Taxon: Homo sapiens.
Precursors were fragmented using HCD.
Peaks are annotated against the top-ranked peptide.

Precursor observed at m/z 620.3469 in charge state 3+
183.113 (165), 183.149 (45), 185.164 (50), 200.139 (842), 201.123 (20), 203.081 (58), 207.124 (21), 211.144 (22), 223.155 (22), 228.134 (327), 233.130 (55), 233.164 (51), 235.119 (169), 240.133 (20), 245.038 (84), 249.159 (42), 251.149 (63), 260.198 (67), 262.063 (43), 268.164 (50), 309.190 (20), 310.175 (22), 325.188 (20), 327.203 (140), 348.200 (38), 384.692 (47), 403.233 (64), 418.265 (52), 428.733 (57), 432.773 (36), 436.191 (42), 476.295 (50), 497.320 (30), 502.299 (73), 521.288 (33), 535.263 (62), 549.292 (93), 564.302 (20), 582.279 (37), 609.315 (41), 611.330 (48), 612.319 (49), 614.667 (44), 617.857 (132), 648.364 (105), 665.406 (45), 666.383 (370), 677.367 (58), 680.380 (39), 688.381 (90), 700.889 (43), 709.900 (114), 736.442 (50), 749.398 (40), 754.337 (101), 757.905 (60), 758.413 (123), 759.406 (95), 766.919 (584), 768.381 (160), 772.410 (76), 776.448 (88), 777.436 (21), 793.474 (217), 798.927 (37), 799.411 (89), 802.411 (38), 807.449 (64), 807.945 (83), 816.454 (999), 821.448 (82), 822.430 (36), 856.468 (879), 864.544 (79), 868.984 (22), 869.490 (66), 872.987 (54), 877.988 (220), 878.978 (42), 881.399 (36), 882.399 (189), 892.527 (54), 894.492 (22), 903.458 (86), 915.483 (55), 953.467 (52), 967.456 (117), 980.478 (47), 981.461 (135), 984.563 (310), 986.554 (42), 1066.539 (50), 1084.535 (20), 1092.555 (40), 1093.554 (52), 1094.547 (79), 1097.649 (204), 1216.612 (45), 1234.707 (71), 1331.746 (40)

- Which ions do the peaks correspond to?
  816.454,y14++
856.468,y7
200.139,a2
766.919,y13++
666.383,y11++
228.134,b2
984.563,y8
1097.649,y9
235.119,int. PH
327.203,b3
617.857,y10++
758.413,y13-NH3++
709.900,y12++
688.381,y5
776.448,b14-H2O++
807.945,y14-NH3++
502.299,y4
1234.707,y10
403.233,y3
807.449,y14-H2O++
251.149,int. HL
428.733,y7++
872.987,y15++
476.295,int. PHLK
614.667,p-NH3+++
700.889,y12-H2O++
436.191,int. NSPH
1331.746,y11
310.175,b3-NH3
223.155,int. HL-CO
207.124,int. PH-CO
309.190,b3-H2O

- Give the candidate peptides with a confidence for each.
  NLVNSPHLKPAWVLDR (99%)

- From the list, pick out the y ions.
  y3, y4, y5, y7, y8, y9, y10, y11, y12, y13, y14 and y15.